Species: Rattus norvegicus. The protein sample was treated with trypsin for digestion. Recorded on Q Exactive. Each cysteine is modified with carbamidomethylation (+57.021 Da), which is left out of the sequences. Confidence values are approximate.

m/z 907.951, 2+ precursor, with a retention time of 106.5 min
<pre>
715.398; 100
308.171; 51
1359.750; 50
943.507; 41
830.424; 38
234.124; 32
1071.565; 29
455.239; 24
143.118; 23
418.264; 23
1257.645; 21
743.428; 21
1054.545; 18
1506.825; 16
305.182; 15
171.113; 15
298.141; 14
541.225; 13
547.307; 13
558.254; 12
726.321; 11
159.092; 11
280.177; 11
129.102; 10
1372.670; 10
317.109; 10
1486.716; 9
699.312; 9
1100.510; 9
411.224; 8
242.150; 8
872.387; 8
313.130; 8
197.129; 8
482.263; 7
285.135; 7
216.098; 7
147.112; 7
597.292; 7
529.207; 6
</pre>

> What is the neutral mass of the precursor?
1813.887 Da = 2 × (m/z − 1.00728).

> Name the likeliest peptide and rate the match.
LGASNDWQLDPAELASK (confidence 99%)

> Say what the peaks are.
y1+ +K	147.112
y3+ +AS	305.182
y4+ +L	418.264
y5+ +E	547.307
y7+ +PA	715.398
y8+ +D	830.424
y9+ +L	943.507
y10+ +Q	1071.565
y11+ +W	1257.645
y12+ +D	1372.670
y13+ +N	1486.716
b2+ +LG	171.113
b3+ +A	242.150
b6+ +SND	558.254
b8+ +WQ	872.387
y1-H2O+	129.102
y10-NH3+	1054.545
b6-NH3+	541.225
b7-H2O+	726.321
a2+	143.118
GAS internal	216.098
PAE internal	298.141
SND internal	317.109
PAEL internal	411.224
PAELA internal	482.263
Imm-W	159.092